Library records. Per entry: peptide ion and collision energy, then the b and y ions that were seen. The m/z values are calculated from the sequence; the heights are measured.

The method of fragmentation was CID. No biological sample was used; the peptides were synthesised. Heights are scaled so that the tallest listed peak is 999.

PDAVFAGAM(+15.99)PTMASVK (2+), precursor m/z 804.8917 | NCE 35
246.1812[7] <y2>
284.1241[146] <b3>
333.2133[39] <y3>
383.1925[171] <b4>
404.2504[44] <y4>
476.2355[6] <y9++>
530.2609[149] <b5>
535.2908[38] <y5>
540.2648[7] <y11++>
601.2980[333] <b6>
613.7990[39] <y12++>
636.3385[10] <y6>
658.3195[84] <b7>
663.3333[17] <y13++>
698.8518[23] <y14++>
729.3566[158] <b8>
733.3913[590] <y7>
756.3653[7] <y15++>
876.3920[309] <b9>
880.4267[301] <y8>
951.4638[208] <y9>
973.4448[5] <b10>
1008.4853[999] <y10>
1074.4924[28] <b11>
1079.5223[619] <y11>
1205.5330[45] <b12>
1226.5908[659] <y12>
1276.5701[60] <b13>
1325.6592[52] <y13>
1363.6021[30] <b14>
1396.6963[21] <y14>
1462.6705[38] <b15>
1511.7233[5] <y15>

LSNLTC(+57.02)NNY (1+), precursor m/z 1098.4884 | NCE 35
315.1663[13] <b3>
410.1670[74] <y3>
428.2504[20] <b4>
529.2980[108] <b5>
570.1977[622] <y4>
671.2454[920] <y5>
689.3287[356] <b6>
784.3294[275] <y6>
803.3716[461] <b7>
898.3723[511] <y7>
917.4146[999] <b8>
985.4044[82] <y8>

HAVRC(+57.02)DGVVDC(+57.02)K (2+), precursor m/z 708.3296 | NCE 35
209.1033[19] <b2>
307.1435[621] <y2>
308.1717[84] <b3>
370.1689[2] <b6++>
398.6796[3] <b7++>
422.1704[124] <y3>
448.2138[35] <b8++>
464.2728[37] <b4>
497.7480[42] <b9++>
521.2388[107] <y4>
555.2615[171] <b10++>
604.2816[27] <y10++>
620.3073[15] <y5>
624.3035[19] <b5>
635.2768[148] <b11++>
639.8001[42] <y11++>
677.3287[480] <y6>
739.3304[485] <b6>
792.3557[12] <y7>
796.3519[23] <b7>
895.4203[211] <b8>
952.3863[23] <y8>
994.4887[251] <b9>
1108.4874[29] <y9>
1109.5156[999] <b10>
1207.5558[41] <y10>
1269.5463[15] <b11>
1278.5929[12] <y11>

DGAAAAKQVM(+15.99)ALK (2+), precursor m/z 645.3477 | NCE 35
244.0928[83] <b3>
260.1969[53] <y2>
293.1532[2] <b7++>
315.1299[95] <b4>
331.2340[70] <y3>
353.2018[8] <y6++>
357.1825[24] <b8++>
386.1670[166] <b5>
406.7167[28] <b9++>
417.2493[17] <y7++>
452.7679[38] <y8++>
457.2041[149] <b6>
478.2694[99] <y4>
480.2344[129] <b10++>
488.2864[117] <y9++>
515.7529[172] <b11++>
523.8050[269] <y10++>
559.3235[139] <y11++>
572.2950[57] <b12++>
577.3378[114] <y5>
585.2991[66] <b7>
587.8343[999] <y12++>
705.3964[315] <y6>
713.3577[83] <b8>
812.4261[116] <b9>
833.4913[394] <y7>
904.5284[485] <y8>
959.4615[64] <b10>
975.5656[250] <y9>
1030.4987[118] <b11>
1046.6027[44] <y10>
1117.6398[7] <y11>
1143.5826[221] <b12>

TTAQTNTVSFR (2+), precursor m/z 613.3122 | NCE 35
175.1190[33] <y1>
203.1026[134] <b2>
274.1397[32] <b3>
305.1714[11] <y5++>
322.1874[162] <y2>
402.1983[150] <b4>
409.2194[985] <y3>
476.7460[110] <y8++>
503.2460[919] <b5>
508.2878[264] <y4>
512.2645[591] <y9++>
562.7884[90] <y10++>
609.3355[18] <y5>
617.2889[6] <b6>
718.3366[52] <b7>
723.3784[519] <y6>
817.4050[160] <b8>
824.4261[999] <y7>
904.4371[33] <b9>
952.4847[383] <y8>
1023.5218[476] <y9>
1051.5055[24] <b10>
1124.5695[4] <y10>